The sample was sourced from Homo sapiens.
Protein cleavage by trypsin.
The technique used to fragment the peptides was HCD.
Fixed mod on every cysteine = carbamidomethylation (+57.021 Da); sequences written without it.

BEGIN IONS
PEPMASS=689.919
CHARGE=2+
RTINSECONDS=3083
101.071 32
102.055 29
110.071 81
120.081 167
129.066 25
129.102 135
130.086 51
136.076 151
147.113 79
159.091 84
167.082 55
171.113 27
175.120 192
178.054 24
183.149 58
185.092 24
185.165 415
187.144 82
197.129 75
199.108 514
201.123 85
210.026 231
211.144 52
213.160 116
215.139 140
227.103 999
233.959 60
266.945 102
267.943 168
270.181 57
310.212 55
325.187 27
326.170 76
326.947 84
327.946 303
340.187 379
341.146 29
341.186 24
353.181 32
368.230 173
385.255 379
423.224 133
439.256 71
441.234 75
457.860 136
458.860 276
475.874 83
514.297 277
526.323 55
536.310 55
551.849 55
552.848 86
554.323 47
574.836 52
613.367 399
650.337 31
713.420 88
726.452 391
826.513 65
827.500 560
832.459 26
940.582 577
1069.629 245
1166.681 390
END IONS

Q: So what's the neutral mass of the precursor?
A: The neutral mass is 1377.823 Da, from (m/z − 1.00728) × 2.

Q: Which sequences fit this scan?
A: VLPELTLVQ[Deamidated]PLR (high, 99%)

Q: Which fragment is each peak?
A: 102.055 = E immonium, 175.120 = y1, 183.149 = internal-LP-CO, 185.165 = a2, 187.144 = internal-LT-CO, 197.129 = internal-LT-H2O, 199.108 = internal-PE-CO, 211.144 = internal-LP, 213.160 = b2, 215.139 = internal-LT, 227.103 = internal-PE, 310.212 = b3, 326.170 = internal-VQ[Deamidated]P, 340.187 = internal-LPE, 368.230 = y3-NH3, 385.255 = y3, 439.256 = b4, 441.234 = internal-PELT, 514.297 = y4, 574.836 = y10-H2O++, 613.367 = y5, 726.452 = y6, 827.500 = y7, 940.582 = y8, 1069.629 = y9, 1166.681 = y10

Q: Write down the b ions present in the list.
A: b2, b3 and b4.

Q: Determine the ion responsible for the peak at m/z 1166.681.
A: That peak, m/z 1166.681, is y10: the last 10 residues (PELTLVQPLR), charge 1+.

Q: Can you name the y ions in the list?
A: y1, y3, y4, y5, y6, y7, y8, y9 and y10.